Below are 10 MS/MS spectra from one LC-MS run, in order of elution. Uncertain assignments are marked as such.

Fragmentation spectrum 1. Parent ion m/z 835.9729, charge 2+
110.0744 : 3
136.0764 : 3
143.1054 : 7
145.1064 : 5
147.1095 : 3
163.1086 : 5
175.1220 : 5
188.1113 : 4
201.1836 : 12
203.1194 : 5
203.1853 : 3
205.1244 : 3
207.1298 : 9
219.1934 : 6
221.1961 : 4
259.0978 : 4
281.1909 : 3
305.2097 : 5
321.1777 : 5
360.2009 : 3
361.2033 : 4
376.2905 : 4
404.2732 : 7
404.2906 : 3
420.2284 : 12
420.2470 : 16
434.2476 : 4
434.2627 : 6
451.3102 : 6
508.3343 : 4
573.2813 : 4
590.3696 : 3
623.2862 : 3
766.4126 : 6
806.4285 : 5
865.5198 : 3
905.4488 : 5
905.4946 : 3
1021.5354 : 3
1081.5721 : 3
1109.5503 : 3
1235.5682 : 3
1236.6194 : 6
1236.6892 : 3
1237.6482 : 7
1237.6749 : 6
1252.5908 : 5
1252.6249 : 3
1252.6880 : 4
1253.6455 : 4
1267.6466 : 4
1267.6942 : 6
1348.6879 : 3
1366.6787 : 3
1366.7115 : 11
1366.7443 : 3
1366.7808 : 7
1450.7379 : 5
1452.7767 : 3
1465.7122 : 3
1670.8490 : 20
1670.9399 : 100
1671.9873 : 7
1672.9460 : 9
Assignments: y1 +K[iTRAQ8plex] at 451.3102, y2 +G at 508.3343, y4 +Q[Deamidated]E at 766.4126, y7 +SEV at 1081.5721, y8 +W at 1267.6466, b1 +[iTRAQ8plex]-V at 404.2732, b2 +W at 590.3696, b4 +SE at 806.4285, b5 +V at 905.4946, a1 at 376.2905, tag ion at 305.2097
Top candidate: [iTRAQ8plex]-VWSEVQ[Deamidated]EGK[iTRAQ8plex] (0.75)

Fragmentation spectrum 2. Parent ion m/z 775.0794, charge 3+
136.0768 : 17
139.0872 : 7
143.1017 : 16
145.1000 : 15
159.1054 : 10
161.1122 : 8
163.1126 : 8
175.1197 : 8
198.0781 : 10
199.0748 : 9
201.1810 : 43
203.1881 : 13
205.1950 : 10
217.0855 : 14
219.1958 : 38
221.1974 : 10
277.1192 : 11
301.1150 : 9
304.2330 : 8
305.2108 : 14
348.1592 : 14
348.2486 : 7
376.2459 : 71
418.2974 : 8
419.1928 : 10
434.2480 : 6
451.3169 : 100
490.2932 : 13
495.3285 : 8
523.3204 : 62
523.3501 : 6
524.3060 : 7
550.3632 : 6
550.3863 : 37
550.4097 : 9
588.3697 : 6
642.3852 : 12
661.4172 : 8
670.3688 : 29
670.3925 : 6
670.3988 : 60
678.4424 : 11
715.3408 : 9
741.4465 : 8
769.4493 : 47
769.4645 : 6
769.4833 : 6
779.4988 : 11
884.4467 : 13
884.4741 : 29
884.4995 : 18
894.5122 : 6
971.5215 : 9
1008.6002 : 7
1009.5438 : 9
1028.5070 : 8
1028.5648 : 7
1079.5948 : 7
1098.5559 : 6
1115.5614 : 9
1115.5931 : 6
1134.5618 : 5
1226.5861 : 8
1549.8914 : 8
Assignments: y1 +K[iTRAQ8plex] at 451.3169, y2 +V at 550.3863, y3 +Q at 678.4424, y4 +T at 779.4988, y5 +D at 894.5122, y7 +AN at 1079.5948, b1 +[iTRAQ8plex]-A at 376.2459, b2 +F at 523.3204, b3 +F at 670.3925, b4 +V at 769.4493, b5 +N[Deamidated] at 884.4741, b6 +S at 971.5215, b8 +GS at 1115.5614, y3-NH3 at 661.4172, b8-NH3 at 1098.5559, b9-H2O at 1226.5861, a1 at 348.2486, a2 at 495.3285, a3 at 642.3852, AND internal at 301.1150, tag ion at 305.2108
Top candidate: [iTRAQ8plex]-AFFVN[Deamidated]SGSEANDTQVK[iTRAQ8plex] (0.99)

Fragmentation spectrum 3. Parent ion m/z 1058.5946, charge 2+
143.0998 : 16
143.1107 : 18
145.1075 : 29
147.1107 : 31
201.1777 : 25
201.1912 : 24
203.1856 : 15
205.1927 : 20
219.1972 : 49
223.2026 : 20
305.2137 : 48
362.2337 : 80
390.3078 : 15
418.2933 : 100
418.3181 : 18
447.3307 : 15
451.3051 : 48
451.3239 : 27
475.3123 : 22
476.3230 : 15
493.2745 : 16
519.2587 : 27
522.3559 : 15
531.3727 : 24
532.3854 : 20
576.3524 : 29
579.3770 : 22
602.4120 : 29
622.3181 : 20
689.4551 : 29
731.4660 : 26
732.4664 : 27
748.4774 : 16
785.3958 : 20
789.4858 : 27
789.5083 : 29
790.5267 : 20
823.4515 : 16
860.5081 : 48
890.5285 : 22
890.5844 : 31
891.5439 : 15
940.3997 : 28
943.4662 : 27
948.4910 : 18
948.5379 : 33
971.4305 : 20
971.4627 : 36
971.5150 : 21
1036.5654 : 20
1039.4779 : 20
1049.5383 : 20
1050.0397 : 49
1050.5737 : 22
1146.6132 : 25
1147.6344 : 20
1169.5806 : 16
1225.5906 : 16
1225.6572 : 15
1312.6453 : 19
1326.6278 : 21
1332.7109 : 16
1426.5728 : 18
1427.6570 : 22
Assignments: y1 +K[iTRAQ8plex] at 451.3239, y2 +Q at 579.3770, y4 +PI at 789.5083, b1 +[iTRAQ8plex]-L at 418.2933, b2 +I at 531.3727, b3 +A at 602.4120, b4 +E at 731.4660, b5 +E at 860.5081, a1 at 390.3078, tag ion at 305.2137, b4 M+1 at 732.4664
Top candidate: [iTRAQ8plex]-LIAEESYDTPIQK[iTRAQ8plex] via the M+1 peak (0.99)

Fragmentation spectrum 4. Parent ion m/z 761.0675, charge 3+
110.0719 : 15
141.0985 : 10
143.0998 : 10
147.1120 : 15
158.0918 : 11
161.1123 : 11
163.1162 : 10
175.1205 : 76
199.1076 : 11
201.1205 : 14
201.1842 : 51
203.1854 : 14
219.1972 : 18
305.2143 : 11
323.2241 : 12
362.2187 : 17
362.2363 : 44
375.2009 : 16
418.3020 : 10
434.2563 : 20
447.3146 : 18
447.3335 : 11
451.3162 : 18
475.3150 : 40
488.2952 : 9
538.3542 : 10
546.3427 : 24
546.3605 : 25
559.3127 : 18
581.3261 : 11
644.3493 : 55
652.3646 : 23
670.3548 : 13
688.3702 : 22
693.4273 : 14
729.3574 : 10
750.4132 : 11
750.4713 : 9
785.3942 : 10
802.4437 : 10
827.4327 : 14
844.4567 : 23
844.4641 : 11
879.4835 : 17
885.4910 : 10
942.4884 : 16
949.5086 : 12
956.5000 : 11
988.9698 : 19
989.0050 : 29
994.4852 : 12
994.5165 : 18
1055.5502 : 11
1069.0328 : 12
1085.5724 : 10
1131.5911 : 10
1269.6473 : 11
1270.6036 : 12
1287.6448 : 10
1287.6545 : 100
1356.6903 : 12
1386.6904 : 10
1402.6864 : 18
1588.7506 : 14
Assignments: y1 +R at 175.1205, y3 +AE at 375.2009, y5 +AL at 559.3127, y6 +E at 688.3702, y7 +R at 844.4641, y12 at 1287.6545, y13 +N[Deamidated] at 1402.6864, y15 +GE at 1588.7506, b1 +[iTRAQ8plex]-G at 362.2363, b2 +L at 475.3150, b3 +A at 546.3605, b4 +F at 693.4273, b6 +GE at 879.4835, b7 +N[Deamidated] at 994.5165, y1-NH3 at 158.0918, y6-H2O at 670.3548, y7-NH3 at 827.4327, y9-NH3 at 1055.5502, y12-H2O at 1269.6473, a2 at 447.3146, tag ion at 305.2143
Top candidate: [iTRAQ8plex]-GLAFGEN[Deamidated]GASLDREALAER (0.98)

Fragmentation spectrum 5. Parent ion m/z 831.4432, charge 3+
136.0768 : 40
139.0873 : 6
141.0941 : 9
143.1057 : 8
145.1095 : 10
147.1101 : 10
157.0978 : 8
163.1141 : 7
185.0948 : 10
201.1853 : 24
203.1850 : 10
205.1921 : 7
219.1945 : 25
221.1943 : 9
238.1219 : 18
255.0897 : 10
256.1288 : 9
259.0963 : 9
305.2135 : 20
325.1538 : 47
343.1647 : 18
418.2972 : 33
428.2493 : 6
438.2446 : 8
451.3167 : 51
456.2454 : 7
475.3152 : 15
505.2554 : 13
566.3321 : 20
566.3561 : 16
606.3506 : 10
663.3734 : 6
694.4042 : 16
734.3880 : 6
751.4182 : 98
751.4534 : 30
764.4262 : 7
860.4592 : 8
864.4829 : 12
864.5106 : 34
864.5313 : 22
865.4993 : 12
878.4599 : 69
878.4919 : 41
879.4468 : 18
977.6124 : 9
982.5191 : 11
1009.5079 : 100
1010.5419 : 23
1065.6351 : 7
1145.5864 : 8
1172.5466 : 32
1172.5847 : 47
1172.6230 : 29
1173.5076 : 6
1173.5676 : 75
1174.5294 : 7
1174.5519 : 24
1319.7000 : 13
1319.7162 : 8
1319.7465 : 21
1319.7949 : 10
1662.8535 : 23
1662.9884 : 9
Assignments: y1 +K[iTRAQ8plex] at 451.3167, y2 +D at 566.3561, y3 +Q at 694.4042, y4 +G at 751.4182, y5 +L at 864.5106, y6 +L at 977.6124, y10 at 1319.7465, b1 +[iTRAQ8plex]-L at 418.2972, b2 +G at 475.3152, b3 +M at 606.3506, b4 +G at 663.3734, b5 +T at 764.4262, b6 +N at 878.4599, b7 +M at 1009.5079, b8 +Y at 1172.5847, y4-NH3 at 734.3880, b6-H2O at 860.4592, PSSAL internal at 456.2454, imm. Y at 136.0768, tag ion at 305.2135
Top candidate: [iTRAQ8plex]-LGMGTNMYPSSALLGQDK[iTRAQ8plex] via the M+1 peak (0.70); else [iTRAQ8plex]-LGMGTNMYPSASLLGQDK[iTRAQ8plex] via the M+1 peak (0.30)

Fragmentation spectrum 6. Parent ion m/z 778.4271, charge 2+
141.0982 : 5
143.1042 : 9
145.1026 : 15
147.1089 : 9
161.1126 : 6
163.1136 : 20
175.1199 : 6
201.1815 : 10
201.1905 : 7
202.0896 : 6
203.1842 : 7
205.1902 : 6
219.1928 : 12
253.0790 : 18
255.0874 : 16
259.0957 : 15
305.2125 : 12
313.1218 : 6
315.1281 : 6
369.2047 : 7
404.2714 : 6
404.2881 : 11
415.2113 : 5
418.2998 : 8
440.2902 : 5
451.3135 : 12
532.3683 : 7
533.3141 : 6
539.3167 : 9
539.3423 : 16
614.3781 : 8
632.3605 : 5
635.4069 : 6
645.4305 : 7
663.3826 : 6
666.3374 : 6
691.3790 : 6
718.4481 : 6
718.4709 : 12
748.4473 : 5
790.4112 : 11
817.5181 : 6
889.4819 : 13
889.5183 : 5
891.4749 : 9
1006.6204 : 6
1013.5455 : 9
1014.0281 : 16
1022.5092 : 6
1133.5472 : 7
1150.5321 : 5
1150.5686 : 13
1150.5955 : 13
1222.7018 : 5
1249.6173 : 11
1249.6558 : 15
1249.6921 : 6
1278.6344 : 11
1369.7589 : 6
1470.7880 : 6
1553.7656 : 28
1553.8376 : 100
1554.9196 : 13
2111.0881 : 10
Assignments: y1 +R at 175.1199, y6 at 691.3790, y8 +AE at 891.4749, y9 +M at 1022.5092, y10 +Q at 1150.5686, b1 +[iTRAQ8plex]-V at 404.2881, b3 +QM at 663.3826, y10-NH3 at 1133.5472, p at 1553.8376, tag ion at 305.2125
Top candidate: [iTRAQ8plex]-VQMAEAVAQFR via the M+2 peak (0.80)

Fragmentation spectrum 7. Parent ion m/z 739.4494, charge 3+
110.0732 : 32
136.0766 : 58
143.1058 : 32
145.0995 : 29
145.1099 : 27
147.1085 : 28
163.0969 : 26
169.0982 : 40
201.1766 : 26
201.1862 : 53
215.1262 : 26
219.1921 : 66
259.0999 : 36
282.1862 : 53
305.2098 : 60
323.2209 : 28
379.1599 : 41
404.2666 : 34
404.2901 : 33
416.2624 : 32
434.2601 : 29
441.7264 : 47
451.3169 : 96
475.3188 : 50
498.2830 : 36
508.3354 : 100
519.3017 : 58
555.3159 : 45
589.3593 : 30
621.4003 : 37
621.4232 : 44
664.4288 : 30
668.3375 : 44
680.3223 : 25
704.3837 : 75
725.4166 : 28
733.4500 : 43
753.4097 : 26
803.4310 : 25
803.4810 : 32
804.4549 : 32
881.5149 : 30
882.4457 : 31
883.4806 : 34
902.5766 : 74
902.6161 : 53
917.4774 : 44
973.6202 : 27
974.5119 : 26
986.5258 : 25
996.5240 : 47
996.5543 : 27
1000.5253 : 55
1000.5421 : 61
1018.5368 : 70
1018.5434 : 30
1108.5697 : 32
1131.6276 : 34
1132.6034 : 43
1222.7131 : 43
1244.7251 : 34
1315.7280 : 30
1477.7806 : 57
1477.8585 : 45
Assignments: y1 +K[iTRAQ8plex] at 451.3169, y4 +PGQ at 733.4500, b2 +[iTRAQ8plex]-DV at 519.3017, b4 +PH at 753.4097, b5 +E at 882.4457, b5++ at 441.7264, b6++ +I at 498.2830, a4 at 725.4166, imm. H at 110.0732, tag ion at 305.2098
Top candidate: [iTRAQ8plex]-DVPHEILLIFPGQK[iTRAQ8plex] via the M+2 peak (0.45)

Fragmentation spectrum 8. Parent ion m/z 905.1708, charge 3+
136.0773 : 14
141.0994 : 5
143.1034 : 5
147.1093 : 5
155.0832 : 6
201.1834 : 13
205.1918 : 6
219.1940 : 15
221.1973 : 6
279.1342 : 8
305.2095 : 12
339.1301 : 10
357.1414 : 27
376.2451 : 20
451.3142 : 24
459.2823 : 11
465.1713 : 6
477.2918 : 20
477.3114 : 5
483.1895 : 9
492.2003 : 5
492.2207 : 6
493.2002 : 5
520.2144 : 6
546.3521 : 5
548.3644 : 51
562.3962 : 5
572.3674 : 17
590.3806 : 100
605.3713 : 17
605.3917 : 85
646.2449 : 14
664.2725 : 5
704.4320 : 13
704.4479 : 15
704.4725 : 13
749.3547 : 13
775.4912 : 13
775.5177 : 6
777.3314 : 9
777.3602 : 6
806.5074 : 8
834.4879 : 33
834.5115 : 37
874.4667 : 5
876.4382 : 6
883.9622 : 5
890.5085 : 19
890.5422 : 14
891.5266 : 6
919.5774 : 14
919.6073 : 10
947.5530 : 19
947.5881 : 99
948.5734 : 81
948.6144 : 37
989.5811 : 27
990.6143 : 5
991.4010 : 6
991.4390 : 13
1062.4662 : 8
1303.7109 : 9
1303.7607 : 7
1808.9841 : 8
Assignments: y1 +K[iTRAQ8plex] at 451.3142, y2 +P at 548.3644, y3 +G at 605.3917, y4 +V at 704.4479, y5 +A at 775.4912, y6 +D at 890.5085, y7 +V at 989.5811, b1 +[iTRAQ8plex]-A at 376.2451, b2 +T at 477.2918, b3 +L at 590.3806, b5 +PF at 834.5115, b6 +I at 947.5881, b10 at 1303.7109, y15-H2O++ at 874.4667, b2-H2O at 459.2823, b3-H2O at 572.3674, a6 at 919.5774, imm. Y at 136.0773, tag ion at 305.2095
Top candidate: [iTRAQ8plex]-ATLPFIPGSDYSGIVDAVGPK[iTRAQ8plex] via the M+1 peak (0.99)

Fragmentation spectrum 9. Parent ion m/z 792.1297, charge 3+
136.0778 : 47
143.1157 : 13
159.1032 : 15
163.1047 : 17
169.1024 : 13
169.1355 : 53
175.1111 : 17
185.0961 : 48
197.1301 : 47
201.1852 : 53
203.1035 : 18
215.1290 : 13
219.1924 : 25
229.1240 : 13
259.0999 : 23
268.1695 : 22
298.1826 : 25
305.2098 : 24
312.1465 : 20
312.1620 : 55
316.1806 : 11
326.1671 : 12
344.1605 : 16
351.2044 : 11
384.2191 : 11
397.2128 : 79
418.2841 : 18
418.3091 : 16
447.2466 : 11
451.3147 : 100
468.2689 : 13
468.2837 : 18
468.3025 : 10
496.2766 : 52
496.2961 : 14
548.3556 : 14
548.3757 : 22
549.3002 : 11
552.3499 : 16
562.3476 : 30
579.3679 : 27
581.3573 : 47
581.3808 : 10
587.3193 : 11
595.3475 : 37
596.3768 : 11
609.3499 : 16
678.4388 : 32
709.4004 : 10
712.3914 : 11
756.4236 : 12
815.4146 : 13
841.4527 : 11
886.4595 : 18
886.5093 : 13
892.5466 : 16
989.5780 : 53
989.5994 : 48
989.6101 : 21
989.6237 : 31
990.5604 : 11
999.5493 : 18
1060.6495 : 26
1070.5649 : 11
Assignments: y1 +K[iTRAQ8plex] at 451.3147, y2 +Q at 579.3679, y3 +V at 678.4388, y5 +VD at 892.5466, y6 +P at 989.5994, y7 +A at 1060.6495, b2 +TT at 203.1035, b3 +I at 316.1806, b7 at 712.3914, y2-NH3 at 562.3476, a2 at 175.1111, PVAE internal at 397.2128, PVAEV internal at 496.2766, PVAEVV internal at 595.3475, imm. Y at 136.0778
Top candidate: TTIPVAEVVYGALAPVDVQK[iTRAQ8plex] (0.90)

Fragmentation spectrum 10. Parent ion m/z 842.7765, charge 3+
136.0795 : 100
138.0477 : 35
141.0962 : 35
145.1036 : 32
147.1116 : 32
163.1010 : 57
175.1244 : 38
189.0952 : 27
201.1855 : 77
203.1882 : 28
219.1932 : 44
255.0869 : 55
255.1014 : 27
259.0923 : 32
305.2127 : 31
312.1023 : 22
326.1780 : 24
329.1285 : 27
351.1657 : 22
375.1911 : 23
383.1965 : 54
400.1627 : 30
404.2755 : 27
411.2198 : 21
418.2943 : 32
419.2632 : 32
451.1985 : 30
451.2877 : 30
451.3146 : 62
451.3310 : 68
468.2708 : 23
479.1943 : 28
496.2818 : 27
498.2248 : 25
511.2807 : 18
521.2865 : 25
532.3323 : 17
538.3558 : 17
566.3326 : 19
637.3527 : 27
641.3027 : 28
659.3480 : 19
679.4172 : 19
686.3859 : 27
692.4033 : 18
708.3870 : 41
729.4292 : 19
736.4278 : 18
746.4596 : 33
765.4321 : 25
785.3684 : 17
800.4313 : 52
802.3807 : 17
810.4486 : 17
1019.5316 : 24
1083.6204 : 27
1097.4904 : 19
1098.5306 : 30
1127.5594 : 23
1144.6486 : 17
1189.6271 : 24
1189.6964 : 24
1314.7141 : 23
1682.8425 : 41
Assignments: b1 +[iTRAQ8plex]-N at 419.2632, b7 at 1097.4904, tag ion at 305.2127
Top candidate: [iTRAQ8plex]-NATTNMC[Carbamidomethyl]SPRFTSK[iTRAQ8plex]FR (0.15); else [iTRAQ8plex]-NFAAGMSGGIAYVLDMDGK[iTRAQ8plex] via the M+1 peak (0.10)

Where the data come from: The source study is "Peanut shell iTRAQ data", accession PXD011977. Sample from Arachis hypogaea. Sample conditions: run type: fraction series; material: shell; extract: high-pH reversed-phase peptide fraction; itraq channels: mixed treatment conditions. The protease used was trypsin. Instrument of acquisition: TripleTOF 5600.